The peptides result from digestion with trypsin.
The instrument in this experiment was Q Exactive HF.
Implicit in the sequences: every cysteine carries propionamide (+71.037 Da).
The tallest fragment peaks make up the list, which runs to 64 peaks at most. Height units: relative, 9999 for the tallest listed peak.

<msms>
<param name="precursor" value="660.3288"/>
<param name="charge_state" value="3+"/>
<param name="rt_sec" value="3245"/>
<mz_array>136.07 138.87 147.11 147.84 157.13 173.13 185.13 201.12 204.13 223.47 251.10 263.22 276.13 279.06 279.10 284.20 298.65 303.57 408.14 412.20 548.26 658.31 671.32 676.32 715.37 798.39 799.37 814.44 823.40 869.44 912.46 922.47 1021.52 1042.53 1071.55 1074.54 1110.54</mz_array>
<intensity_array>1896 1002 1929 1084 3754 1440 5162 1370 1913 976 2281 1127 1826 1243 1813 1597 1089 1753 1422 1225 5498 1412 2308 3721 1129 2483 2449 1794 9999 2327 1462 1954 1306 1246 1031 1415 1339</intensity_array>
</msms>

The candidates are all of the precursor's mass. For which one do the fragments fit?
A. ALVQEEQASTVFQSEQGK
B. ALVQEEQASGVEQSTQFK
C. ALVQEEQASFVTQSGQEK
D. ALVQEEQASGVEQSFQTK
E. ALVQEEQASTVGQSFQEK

ALVQEEQASTVFQSEQGK, labeled A.

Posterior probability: 0.99
Interpreted peaks:
mz,ion
147.11,y1
204.13,y2
548.26,y5
676.32,y6
823.40,y7
412.20,y7^2
922.47,y8
1110.54,y10
185.13,b2
284.20,b3
798.39,b7
869.44,b8
658.31,y6-18
157.13,a2
173.13,int(TV-28)
201.12,int(TV)
276.13,int(FQ)